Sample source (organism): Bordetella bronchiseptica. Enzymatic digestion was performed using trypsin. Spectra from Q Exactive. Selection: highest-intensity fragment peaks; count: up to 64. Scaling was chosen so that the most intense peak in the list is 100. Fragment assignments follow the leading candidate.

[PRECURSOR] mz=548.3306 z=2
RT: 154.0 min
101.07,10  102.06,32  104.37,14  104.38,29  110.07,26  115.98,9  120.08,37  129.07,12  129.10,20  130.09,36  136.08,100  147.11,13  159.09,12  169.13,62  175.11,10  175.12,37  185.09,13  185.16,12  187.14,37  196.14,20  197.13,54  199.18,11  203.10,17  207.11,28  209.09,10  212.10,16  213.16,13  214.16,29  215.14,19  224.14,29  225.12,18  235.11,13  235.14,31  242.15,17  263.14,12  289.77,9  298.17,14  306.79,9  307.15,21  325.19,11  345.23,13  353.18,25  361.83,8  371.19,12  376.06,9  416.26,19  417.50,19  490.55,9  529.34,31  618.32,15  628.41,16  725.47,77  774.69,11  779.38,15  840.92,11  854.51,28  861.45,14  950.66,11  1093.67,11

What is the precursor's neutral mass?
1094.647 Da [(m/z − 1.00728) × 2].

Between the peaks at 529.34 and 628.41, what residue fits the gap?
The difference is 99.07, which corresponds to valine (V), residue mass 99.07.

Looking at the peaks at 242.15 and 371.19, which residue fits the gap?
Delta = 129.04; match: glutamate (E) (residue mass 129.04).

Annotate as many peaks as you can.
101.07 → a1
102.06 → immonium E
175.12 → y1
214.16 → a2
224.14 → b2-H2O
225.12 → b2-NH3
242.15 → b2
345.23 → y3
353.18 → b3-H2O
371.19 → b3
416.26 → y4
529.34 → y5
628.41 → y6
725.47 → y7
854.51 → y8

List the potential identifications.
QLEPVLALGR
Estimated confidence: confident
Next best: none found